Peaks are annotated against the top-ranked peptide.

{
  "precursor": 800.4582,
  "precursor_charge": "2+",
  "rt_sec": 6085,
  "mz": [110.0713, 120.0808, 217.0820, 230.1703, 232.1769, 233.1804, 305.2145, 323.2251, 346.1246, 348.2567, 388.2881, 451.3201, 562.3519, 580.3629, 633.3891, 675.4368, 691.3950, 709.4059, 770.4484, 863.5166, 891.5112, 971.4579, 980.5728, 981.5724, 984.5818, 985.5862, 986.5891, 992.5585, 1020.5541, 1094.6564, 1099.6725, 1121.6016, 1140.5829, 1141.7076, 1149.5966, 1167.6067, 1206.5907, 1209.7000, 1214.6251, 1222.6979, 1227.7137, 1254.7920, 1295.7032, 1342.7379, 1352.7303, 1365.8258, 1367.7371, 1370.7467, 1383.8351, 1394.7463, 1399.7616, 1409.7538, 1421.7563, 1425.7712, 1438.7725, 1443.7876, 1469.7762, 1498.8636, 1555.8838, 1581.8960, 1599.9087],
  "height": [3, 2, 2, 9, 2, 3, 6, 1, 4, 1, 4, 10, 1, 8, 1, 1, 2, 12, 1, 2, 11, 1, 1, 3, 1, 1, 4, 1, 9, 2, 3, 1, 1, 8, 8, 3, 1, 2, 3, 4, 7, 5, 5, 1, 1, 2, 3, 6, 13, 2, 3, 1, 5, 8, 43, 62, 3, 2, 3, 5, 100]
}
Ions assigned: 451.3201 -> y1 +K[TMTpro] | 580.3629 -> y2 +E | 709.4059 -> y3 +E | 1167.6067 -> y7 | 562.3519 -> b2 +K[TMTpro]E | 891.5112 -> b5 +VTE | 1020.5541 -> b6 +E | 1149.5966 -> b7 +E | 691.3950 -> y3-H2O | 863.5166 -> a5 | 992.5585 -> a6 | 1121.6016 -> a7 | 1599.9087 -> precursor | 305.2145 -> intact tag
Interpretation: K[TMTpro]EVTEEEK[TMTpro] 45%; [TMTpro]-KEVTEEEK[TMTpro] 20%
These differ only in where the modification sits.
Neutral mass: 1598.902 Da

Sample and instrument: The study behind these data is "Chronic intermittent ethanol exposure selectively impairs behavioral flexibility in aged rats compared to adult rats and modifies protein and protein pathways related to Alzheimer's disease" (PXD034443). Material from Rattus norvegicus was analysed. The proteins were cleaved with trypsin. MS used: Q Exactive HF.